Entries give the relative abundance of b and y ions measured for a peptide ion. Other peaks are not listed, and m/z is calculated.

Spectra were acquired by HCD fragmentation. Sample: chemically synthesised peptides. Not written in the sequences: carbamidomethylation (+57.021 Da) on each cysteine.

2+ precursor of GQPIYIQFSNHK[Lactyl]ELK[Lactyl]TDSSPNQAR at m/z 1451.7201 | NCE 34
```
175.119 : 0.23 "y(1)"
186.087 : 0.56 "b(2)"
246.156 : 0.14 "y(2)"
283.140 : 0.18 "b(3)"
374.215 : 0.60 "y(3)"
396.224 : 0.19 "b(4)"
559.287 : 0.19 "b(5)"
585.310 : 0.25 "y(5)"
672.342 : 0.17 "y(6)"
759.374 : 1.00 "y(7)"
874.401 : 0.28 "y(8)"
975.449 : 0.37 "y(9)"
1175.565 : 0.27 "y(10)"
1288.649 : 0.25 "y(11)"
1417.692 : 0.20 "y(12)"
```

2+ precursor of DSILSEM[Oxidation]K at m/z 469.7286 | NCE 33
```
147.113 : 0.20 "y(1)"
203.066 : 0.29 "b(2)"
294.148 : 0.49 "y(2)"
312.157 : 0.14 "y(5)^2"
316.150 : 0.15 "b(3)"
423.191 : 0.10 "y(3)"
510.223 : 0.91 "y(4)"
623.307 : 1.00 "y(5)"
736.391 : 0.17 "y(6)"
```

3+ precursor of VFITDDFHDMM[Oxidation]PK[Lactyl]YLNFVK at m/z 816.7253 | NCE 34
```
147.113 : 0.32 "y(1)"
197.128 : 0.08 "y(3)^2"
246.181 : 0.19 "y(2)"
247.144 : 1.00 "b(2)"
360.228 : 0.05 "b(3)"
393.250 : 0.18 "y(3)"
507.293 : 0.29 "y(4)"
540.808 : 0.15 "y(8)^2"
620.377 : 0.21 "y(5)"
783.440 : 0.19 "y(6)"
805.889 : 0.08 "y(12)^2"
936.937 : 0.05 "y(14)^2"
983.556 : 0.06 "y(7)"
994.450 : 0.08 "y(15)^2"
1044.974 : 0.21 "y(16)^2"
1080.609 : 0.69 "y(8)"
1090.484 : 0.06 "b(9)"
1101.516 : 0.13 "y(17)^2"
1101.997 : 0.12 "b(17)^2"
1227.644 : 0.08 "y(9)"
1358.685 : 0.07 "y(10)"
1473.712 : 0.08 "y(11)"
```

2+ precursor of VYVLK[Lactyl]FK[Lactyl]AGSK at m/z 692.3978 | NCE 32
```
147.113 : 0.09 "y(1)"
234.145 : 0.04 "y(2)"
263.139 : 1.00 "b(2)"
291.166 : 0.12 "y(3)"
355.198 : 0.01 "y(6)^2"
362.203 : 0.55 "y(4)"
362.207 : 0.55 "b(3)"
455.256 : 0.03 "y(7)^2"
475.292 : 0.03 "b(4)"
511.798 : 0.12 "y(8)^2"
511.800 : 0.12 "b(7)^2"
547.318 : 0.01 "b(8)^2"
561.332 : 0.02 "y(9)^2"
562.320 : 0.21 "y(5)"
619.345 : 0.04 "b(10)^2"
642.864 : 0.01 "y(10)^2"
675.408 : 0.01 "b(5)"
709.388 : 0.56 "y(6)"
822.476 : 0.01 "b(6)"
909.504 : 0.46 "y(7)"
1022.588 : 0.49 "y(8)"
1022.592 : 0.49 "b(7)"
1121.656 : 0.35 "y(9)"
1150.651 : 0.01 "b(9)"
1284.720 : 0.05 "y(10)"
```

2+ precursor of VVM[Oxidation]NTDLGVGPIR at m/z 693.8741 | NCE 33
```
175.119 : 0.41 "y(1)"
199.144 : 0.25 "b(2)"
288.203 : 0.29 "y(2)"
346.180 : 0.10 "b(3)"
385.256 : 0.08 "y(3)"
442.277 : 0.31 "y(4)"
460.222 : 0.06 "b(4)"
598.367 : 0.39 "y(6)"
711.451 : 0.36 "y(7)"
826.478 : 0.29 "y(8)"
927.526 : 0.23 "y(9)"
1002.492 : 1.00 "b(10)"
1041.569 : 0.43 "y(10)"
1188.604 : 0.11 "y(11)"
```

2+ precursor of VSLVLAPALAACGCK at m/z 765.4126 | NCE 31
```
147.113 : 0.09 "y(1)"
187.108 : 0.05 "b(2)"
300.192 : 0.50 "b(3)"
307.143 : 0.01 "y(2)"
364.165 : 0.06 "y(3)"
390.181 : 0.01 "y(7)^2"
399.260 : 0.13 "b(4)"
474.225 : 0.06 "y(9)^2"
509.744 : 0.01 "y(10)^2"
512.344 : 0.04 "b(5)"
524.196 : 0.27 "y(4)"
583.381 : 0.04 "b(6)"
595.233 : 0.13 "y(5)"
666.270 : 0.14 "y(6)"
751.471 : 0.01 "b(8)"
779.354 : 0.07 "y(7)"
850.391 : 0.05 "y(8)"
935.592 : 0.01 "b(10)"
947.444 : 1.00 "y(9)"
1018.481 : 0.47 "y(10)"
1131.565 : 0.32 "y(11)"
1230.633 : 0.06 "y(12)"
1343.717 : 0.01 "y(13)"
1430.749 : 0.01 "y(14)"
```